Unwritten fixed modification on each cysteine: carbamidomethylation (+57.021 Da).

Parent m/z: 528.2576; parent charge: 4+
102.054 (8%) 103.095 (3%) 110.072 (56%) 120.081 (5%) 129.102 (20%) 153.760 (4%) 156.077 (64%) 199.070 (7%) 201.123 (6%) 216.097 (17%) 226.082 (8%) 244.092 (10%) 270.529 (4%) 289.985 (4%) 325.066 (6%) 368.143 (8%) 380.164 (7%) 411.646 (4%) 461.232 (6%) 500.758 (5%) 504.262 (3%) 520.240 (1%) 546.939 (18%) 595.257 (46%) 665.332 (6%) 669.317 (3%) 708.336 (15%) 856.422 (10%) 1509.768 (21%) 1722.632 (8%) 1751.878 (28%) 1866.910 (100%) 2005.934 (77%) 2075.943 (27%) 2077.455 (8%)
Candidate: NEDLEQRQFNKLGSASHH [0.90]
Elemental formula: C88H136N30O31 | Matched intensity: 65% | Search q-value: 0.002 | Measured neutral mass: 2109.001 Da
What each peak is:
156.077 → y1
380.164 → y3
595.257 → y6
708.336 → y7
1509.768 → y13
546.939 → y14^3+
1751.878 → y15
1866.910 → y16
244.092 → b2
226.082 → b2-H2O
216.097 → a2
102.054 → immonium E
110.072 → immonium H
120.081 → immonium F

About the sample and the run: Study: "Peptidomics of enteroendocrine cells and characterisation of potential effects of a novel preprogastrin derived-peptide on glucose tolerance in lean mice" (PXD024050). The biological source of the sample is Mus musculus. Take into account that no protease digestion was applied to these peptides. The peptides were measured on Q Exactive.